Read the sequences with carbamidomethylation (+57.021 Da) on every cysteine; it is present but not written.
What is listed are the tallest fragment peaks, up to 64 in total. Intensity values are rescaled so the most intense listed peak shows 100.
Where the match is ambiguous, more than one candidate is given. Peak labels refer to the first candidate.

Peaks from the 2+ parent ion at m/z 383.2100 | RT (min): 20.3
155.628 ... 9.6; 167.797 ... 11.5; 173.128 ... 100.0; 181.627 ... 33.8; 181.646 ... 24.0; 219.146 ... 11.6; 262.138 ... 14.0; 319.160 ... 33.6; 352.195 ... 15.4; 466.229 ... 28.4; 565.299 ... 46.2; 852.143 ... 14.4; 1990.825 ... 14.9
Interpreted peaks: 262.138 [y2 +DK]; 319.160 [y3 +G]; 466.229 [y4 +F]; 565.299 [y5 +V]; 173.128 [a2]
Leading candidate: SIVFGDK
Certainty: 99%
Alternative assignments: none close
PTMs: none
Chemical formula: C35H56N8O11
Precursor mass error: -1.8 ppm
Intensity explained: 62%
Cleavages seen: 4 of 6
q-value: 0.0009
Organism: Saccharomyces cerevisiae
Observed mass: 764.405 Da
Residues the ladder does not order: S1-I2, D6-K7

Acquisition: organism=Saccharomyces cerevisiae. The digesting enzyme was trypsin. Tandem mass spectra were obtained on Orbitrap Eclipse by means of HCD fragmentation.